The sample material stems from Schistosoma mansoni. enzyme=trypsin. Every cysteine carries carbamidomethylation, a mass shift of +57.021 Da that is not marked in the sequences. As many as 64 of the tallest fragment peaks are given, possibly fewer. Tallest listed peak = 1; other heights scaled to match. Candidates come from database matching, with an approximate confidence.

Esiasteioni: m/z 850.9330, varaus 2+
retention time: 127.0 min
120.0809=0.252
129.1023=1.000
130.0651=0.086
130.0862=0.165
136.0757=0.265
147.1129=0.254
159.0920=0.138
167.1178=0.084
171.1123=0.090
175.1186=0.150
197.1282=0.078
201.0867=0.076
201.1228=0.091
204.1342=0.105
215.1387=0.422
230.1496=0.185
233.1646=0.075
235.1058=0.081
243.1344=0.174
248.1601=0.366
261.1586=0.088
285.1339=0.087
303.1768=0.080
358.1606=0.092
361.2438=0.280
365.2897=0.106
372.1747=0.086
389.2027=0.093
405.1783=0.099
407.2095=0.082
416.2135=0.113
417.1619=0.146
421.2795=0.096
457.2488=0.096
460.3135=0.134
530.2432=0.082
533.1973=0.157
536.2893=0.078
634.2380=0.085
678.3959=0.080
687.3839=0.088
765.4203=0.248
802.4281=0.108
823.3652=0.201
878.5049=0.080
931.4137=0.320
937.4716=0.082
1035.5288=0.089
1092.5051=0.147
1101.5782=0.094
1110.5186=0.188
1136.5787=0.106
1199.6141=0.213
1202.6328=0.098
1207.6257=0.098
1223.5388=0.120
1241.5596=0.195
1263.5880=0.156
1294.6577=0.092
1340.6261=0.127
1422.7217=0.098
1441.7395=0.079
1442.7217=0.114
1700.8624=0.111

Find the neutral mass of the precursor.
The m/z less the proton mass (1.00728), all multiplied by 2, is 1699.851 Da.

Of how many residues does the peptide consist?
A total of 15 residues.

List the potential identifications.
* KMFSAEEISSMVLTK: secure

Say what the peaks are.
m/z 120.0809: Imm-F
m/z 129.1023: y1-H2O
m/z 130.0862: y1-NH3
m/z 147.1129: y1
m/z 230.1496: y2-H2O
m/z 248.1601: y2
m/z 361.2438: y3
m/z 372.1747: int EEI
m/z 389.2027: b3-H2O
m/z 405.1783: int SSMV
m/z 407.2095: b3
m/z 417.1619: int SAEE
m/z 460.3135: y4
m/z 678.3959: y6
m/z 765.4203: y7
m/z 823.3652: b7
m/z 878.5049: y8
m/z 1092.5051: b10-H2O
m/z 1110.5186: b10
m/z 1136.5787: y10
m/z 1207.6257: y11
m/z 1223.5388: b11-H2O
m/z 1241.5596: b11
m/z 1294.6577: y12
m/z 1340.6261: b12
m/z 1441.7395: y13
m/z 1700.8624: precursor